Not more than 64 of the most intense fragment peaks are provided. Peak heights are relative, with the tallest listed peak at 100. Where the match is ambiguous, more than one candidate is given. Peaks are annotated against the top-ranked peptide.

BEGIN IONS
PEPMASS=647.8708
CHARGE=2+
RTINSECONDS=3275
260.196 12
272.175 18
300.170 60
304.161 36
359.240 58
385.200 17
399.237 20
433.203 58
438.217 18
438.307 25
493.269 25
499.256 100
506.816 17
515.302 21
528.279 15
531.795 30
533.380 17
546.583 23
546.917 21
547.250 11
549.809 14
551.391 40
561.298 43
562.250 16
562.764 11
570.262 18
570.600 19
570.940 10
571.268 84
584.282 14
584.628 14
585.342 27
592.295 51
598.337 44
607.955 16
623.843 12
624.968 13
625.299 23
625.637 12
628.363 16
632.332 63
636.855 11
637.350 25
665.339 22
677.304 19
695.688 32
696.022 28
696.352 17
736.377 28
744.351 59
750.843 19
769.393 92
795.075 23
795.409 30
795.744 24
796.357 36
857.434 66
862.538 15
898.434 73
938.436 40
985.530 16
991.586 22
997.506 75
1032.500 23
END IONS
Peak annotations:
| m/z | ion |
|---|---|
| 304.161 | y2 |
| 433.203 | y3 |
| 438.307 | b4 |
| 493.269 | y8++ |
| 533.380 | b5-H2O |
| 549.809 | y9++ |
| 551.391 | b5 |
| 598.337 | y10++ |
| 744.351 | y6 |
| 857.434 | y7 |
| 862.538 | b8 |
| 985.530 | y8 |
| 991.586 | b9 |
Leading candidate: VPIKLVPDEER [0.99]
Elemental formula: C58H99N15O18
Theoretical neutral mass: 1293.7293 Da
Residues whose order the peaks leave open: V6-D8, E10-R11

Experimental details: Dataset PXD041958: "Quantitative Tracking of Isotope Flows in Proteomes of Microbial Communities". Recorded for this sample: organism: acid mine drainage microbial community; material: biofilm; time: time point 0; setting: laboratory bioreactor, 40 °C, aerobic. Protease used: trypsin. The mass spectrometer used was LTQ Orbitrap Velos, with CID as the fragmentation method.